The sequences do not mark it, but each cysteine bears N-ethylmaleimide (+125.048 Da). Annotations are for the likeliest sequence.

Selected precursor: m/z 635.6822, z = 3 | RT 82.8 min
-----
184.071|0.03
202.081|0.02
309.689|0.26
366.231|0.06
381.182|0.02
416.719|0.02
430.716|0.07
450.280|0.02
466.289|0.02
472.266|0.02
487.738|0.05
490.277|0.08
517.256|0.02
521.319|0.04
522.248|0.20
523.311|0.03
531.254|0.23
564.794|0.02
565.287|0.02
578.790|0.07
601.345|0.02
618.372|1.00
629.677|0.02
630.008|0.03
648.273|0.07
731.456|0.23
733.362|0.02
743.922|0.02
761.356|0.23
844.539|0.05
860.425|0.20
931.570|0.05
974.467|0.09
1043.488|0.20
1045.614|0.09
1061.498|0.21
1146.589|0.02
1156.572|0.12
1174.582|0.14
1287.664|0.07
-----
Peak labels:
450.28	y3 +FRK
521.32	y4 +A
618.37	y5 +P
309.69	y5^2
731.46	y6 +L
366.23	y6^2
844.54	y7 +L
931.57	y8 +S
466.29	y8^2
1045.61	y9 +N
523.31	y9^2
743.92	y13^2
648.27	b6
761.36	b7 +L
381.18	b7^2
860.43	b8 +V
430.72	b8^2
974.47	b9 +N
487.74	b9^2
1061.50	b10 +S
531.25	b10^2
1174.58	b11 +L
1287.66	b12 +L
601.35	y5-17
1043.49	b10-18
522.25	b10-18^2
1156.57	b11-18
578.79	b11-18^2
733.36	a7
1146.59	a11
629.68	precursor-18^3
630.01	precursor-17^3
184.07	internal-NS-18
202.08	internal-NS
472.27	internal-PAFR
Putative peptide: [Gln->pyro-Glu]-QLGHDNLVNSLLPAFRK
Estimated probability: 0.99
Other possibilities: none close
Mods: cyclisation to pyroglutamate on the N-terminus; Calculated monoisotopic mass: 1904.0268 Da; Bond coverage: 10 of 16; Observed mass: 1904.025 Da

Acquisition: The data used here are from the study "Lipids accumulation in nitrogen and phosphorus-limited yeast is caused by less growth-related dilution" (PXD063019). Organisms in this study: Yarrowia lipolytica and Rhodotorula toruloides. The sample: strain: IFO0880; material: cells; method: label-free data-dependent acquisition, Orbitrap Fusion Lumos. The digestion used trypsin. Spectra were acquired by HCD fragmentation.